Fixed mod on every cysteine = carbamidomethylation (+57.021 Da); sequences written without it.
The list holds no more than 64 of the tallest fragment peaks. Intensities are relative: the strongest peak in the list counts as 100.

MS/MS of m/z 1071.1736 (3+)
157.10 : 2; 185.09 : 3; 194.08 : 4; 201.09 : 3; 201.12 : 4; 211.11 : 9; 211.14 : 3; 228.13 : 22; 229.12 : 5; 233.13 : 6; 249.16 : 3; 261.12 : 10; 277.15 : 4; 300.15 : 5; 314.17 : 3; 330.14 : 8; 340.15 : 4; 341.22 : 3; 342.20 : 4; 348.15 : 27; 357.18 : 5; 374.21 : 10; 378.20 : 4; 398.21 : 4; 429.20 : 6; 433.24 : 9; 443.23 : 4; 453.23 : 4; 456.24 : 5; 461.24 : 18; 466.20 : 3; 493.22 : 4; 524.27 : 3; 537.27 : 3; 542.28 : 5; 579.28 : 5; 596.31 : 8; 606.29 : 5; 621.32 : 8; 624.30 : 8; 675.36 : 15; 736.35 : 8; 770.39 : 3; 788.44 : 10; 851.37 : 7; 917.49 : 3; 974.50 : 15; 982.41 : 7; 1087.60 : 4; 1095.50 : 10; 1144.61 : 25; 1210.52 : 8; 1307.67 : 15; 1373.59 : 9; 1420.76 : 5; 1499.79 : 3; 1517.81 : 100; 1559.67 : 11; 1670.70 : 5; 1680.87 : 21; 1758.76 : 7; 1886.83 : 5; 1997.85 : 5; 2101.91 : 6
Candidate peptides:
1. VQLDLAEIDLSQGAAQWYDLMDDKDKGSS [high]
Formula: C138H215N35O51S
Theoretical neutral mass: 3210.5027 Da
Precursor mass error: -1.2 ppm
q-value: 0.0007
Protein: Extended synaptotagmin-1 (Esyt1, A0A8C2MCB3)
Assignments: 211.11 is b2-NH3, 228.13 is b2, 300.15 is internal DLA, 314.17 is internal LAE, 341.22 is b3, 342.20 is internal LDL, 357.18 is internal QLD, 378.20 is y4, 429.20 is internal DLAE, 456.24 is b4, 493.22 is y5, 621.32 is y6, 736.35 is y7, 851.37 is y8, 982.41 is y9, 1095.50 is y10, 1210.52 is y11, 1307.67 is b12-H2O, 1373.59 is y12, 1559.67 is y13, 1670.70 is y14-NH3, 1758.76 is y15, 1886.83 is y17, 1997.85 is y18-NH3, 2101.91 is y19

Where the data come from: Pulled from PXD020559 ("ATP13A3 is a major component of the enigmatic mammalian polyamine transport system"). The sample comes from Cricetulus griseus. Recorded for this sample: strain: CHO cells; material: cells; extract: membrane fraction. Cleavage enzyme: trypsin. The instrument in this experiment was Q Exactive HF. Note that fragments of known charge are reported as if singly charged.